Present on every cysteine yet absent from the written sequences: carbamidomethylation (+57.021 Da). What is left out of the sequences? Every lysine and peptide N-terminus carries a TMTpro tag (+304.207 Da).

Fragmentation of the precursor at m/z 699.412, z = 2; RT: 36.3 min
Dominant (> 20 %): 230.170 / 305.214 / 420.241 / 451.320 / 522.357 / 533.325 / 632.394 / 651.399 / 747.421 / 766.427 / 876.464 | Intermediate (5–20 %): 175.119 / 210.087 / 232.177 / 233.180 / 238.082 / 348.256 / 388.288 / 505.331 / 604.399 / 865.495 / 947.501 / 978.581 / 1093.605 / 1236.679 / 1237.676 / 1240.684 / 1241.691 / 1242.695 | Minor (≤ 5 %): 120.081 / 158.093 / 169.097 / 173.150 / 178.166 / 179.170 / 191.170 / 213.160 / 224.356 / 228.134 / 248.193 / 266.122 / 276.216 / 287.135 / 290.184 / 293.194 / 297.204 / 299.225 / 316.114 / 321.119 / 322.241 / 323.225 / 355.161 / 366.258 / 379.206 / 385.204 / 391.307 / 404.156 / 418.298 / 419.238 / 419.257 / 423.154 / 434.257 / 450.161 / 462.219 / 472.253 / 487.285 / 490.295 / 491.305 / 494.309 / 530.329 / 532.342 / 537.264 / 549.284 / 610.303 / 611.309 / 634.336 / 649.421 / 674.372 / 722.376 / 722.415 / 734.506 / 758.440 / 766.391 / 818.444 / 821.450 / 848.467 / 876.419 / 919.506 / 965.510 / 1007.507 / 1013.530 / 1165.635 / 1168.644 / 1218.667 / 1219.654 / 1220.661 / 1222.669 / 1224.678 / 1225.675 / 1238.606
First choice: DLVDEAK 0.99
Modified residues: only the fixed ones | Molecular formula: C49[13C]14H106N10[15N]4O20 | Bond coverage: 6 of 6
Peak annotations:
internal-LV 213.160
cleaved tag 305.214
internal-DEA 316.114
b1 420.241
y1 451.320
a2 505.331
y2 522.357
b2 533.325
a3 604.399
b3 632.394
y3 651.399
b4 747.421
y4 766.427
y5-NH3 848.467
y5 865.495
b5 876.464
a6 919.506
b6 947.501
y6 978.581

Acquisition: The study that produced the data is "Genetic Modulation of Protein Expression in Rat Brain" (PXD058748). The sample material stems from Rattus norvegicus. The sample: material: whole brain. Cleaved with trypsin. MS/MS on Orbitrap Fusion, fragmentation by HCD.